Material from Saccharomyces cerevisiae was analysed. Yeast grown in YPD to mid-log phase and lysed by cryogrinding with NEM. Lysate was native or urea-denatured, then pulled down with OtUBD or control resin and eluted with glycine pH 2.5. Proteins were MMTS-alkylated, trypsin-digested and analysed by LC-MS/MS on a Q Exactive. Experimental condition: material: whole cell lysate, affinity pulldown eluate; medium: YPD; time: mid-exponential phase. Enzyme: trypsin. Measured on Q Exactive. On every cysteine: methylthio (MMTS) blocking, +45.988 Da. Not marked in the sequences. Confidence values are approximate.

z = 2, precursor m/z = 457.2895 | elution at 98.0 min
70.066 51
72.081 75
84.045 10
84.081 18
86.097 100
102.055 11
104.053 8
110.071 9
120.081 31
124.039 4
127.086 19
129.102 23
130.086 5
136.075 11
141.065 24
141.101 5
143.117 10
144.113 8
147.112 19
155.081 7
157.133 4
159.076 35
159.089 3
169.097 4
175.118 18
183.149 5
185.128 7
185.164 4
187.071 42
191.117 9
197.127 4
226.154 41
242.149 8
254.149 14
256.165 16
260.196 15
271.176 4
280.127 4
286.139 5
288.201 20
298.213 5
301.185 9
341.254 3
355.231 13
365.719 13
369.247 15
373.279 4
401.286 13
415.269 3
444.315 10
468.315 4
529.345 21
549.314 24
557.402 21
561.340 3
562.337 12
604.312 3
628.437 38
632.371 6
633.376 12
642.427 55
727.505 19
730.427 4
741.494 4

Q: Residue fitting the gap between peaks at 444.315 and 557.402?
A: Observed 113.087, residue mass 113.084, matched to leucine or isoleucine (L/I).

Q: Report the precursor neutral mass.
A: Take the m/z, subtract 1.00728, multiply what remains by 2, and you get 912.564 Da.

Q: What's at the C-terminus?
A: The residue is lysine (K).

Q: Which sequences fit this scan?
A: {"GEVALAIIK": "99%"}

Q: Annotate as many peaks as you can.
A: y1+ (147.11); y2+ (260.20); y3+ (373.28); y4+ (444.32); y5+ (557.40); y6+ (628.44); y7+ (727.51); b2+ (187.07); b3+ (286.14); y1-H2O+ (129.10); y1-NH3+ (130.09); a2+ (159.08); int. ALA (256.17); int. LAI (298.21); int. VALA (355.23); int. ALAI (369.25); imm. V (72.08); imm. E-H2O (84.05); imm. K-NH3 (84.08); imm. L/I (86.10); imm. E (102.06)

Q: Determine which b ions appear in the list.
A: b2 and b3.

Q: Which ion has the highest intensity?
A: At m/z 86.097: imm. L/I, corresponding to the immonium ion of leucine or isoleucine.

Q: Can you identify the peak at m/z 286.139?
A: The ion at m/z 286.139 is b3+, corresponding to the first 3 residues (GEV), charge 1+.

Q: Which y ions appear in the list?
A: y1, y2, y3, y4, y5, y6 and y7.